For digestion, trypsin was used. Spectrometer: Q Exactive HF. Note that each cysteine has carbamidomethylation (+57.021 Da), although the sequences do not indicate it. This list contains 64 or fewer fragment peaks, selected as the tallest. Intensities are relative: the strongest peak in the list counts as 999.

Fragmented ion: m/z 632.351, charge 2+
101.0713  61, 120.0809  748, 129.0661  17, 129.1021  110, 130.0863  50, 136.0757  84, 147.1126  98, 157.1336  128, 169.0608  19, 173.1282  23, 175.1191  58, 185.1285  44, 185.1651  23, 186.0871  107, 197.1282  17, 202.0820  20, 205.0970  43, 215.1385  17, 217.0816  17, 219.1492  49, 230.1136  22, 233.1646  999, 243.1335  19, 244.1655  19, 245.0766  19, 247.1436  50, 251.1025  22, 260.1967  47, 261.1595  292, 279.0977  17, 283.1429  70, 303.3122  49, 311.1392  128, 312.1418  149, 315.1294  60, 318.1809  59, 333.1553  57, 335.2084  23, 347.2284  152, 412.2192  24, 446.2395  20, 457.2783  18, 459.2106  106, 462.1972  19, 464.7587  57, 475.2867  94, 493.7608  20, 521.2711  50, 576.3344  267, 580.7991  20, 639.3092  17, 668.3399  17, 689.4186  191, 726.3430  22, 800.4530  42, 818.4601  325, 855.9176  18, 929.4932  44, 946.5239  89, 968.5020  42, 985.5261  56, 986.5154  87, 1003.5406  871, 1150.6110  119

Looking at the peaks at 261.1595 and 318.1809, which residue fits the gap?
That is a gap of 57.0214, so it matches glycine (G) (residue mass 57.0215).

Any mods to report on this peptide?
None to report.

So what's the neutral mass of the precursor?
1262.687 Da. Working: subtract the proton mass 1.00728 from the m/z, then multiply by 2.

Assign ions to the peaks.
  101.0713 Q immonium
  120.0809 F immonium
  129.1021 y1-H2O
  130.0863 y1-NH3
  147.1126 y1
  186.0871 internal GQ
  197.1282 internal LT-H2O
  205.0970 internal FG
  215.1385 internal LT
  230.1136 internal TQ
  233.1646 a2
  243.1335 internal EL
  260.1967 y2
  261.1595 b2
  315.1294 internal GQE
  318.1809 b3
  333.1553 internal FGQ
  347.2284 y3
  446.2395 b4
  457.2783 y4-H2O
  462.1972 internal FGQE
  464.7587 y8-H2O(2+)
  475.2867 y4
  493.7608 y9-NH3(2+)
  576.3344 y5
  689.4186 y6
  800.4530 y7-H2O
  818.4601 y7
  929.4932 y8-NH3
  946.5239 y8
  985.5261 y9-H2O
  986.5154 y9-NH3
  1003.5406 y9
  1150.6110 y10

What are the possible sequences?
  LFGQELTQSIK - 0.99

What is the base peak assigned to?
m/z 233.1646, ion a2, the first 2 residues (LF), charge 1+, minus CO.